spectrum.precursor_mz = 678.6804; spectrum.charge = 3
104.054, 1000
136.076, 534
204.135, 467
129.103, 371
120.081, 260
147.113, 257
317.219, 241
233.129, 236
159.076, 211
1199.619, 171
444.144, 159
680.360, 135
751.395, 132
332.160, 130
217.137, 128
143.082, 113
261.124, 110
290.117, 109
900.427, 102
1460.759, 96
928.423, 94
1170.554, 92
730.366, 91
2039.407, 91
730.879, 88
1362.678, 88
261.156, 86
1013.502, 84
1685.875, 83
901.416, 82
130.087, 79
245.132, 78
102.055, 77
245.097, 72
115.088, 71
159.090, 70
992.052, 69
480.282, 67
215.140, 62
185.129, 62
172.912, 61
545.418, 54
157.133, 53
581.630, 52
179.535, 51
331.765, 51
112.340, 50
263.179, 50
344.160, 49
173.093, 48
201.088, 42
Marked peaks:
- 147.113: y1
- 204.135: y2
- 317.219: y3
- 480.282: y4
- 680.360: y6
- 751.395: y7
- 1199.619: y11
- 1362.678: y12
- 730.366: y13++
- 159.076: b2
- 290.117: b3
- 1170.554: b11
- 129.103: y1-H2O
- 130.087: y1-NH3
- 115.088: internal AA-CO
- 143.082: internal AA
- 157.133: internal LA-CO
- 173.093: internal AT
- 185.129: internal LA
- 201.088: internal AE
- 217.137: internal ML-CO
- 233.129: internal PY-CO
- 245.132: internal ML
- 261.124: internal PY
- 332.160: internal PYA
- 102.055: imm E
- 104.054: imm M
- 136.076: imm Y
Plausible peptides: {"TGMLATPYAIELAAEYLGK and a sodium ion in place of a proton (+21.982 Da), position not fixed by the fragments": "probable"}
Protein: pyridoxal kinase (HMPREF9195_00543, A0AA87THB8)
Precursor neutral mass: 2033.019 Da

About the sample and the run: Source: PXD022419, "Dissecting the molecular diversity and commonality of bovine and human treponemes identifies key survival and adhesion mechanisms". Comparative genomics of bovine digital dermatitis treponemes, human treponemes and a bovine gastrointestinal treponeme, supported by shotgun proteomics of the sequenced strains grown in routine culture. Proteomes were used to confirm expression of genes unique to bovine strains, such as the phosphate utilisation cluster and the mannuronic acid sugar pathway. The digest was prepared with trypsin. Run on Q Exactive.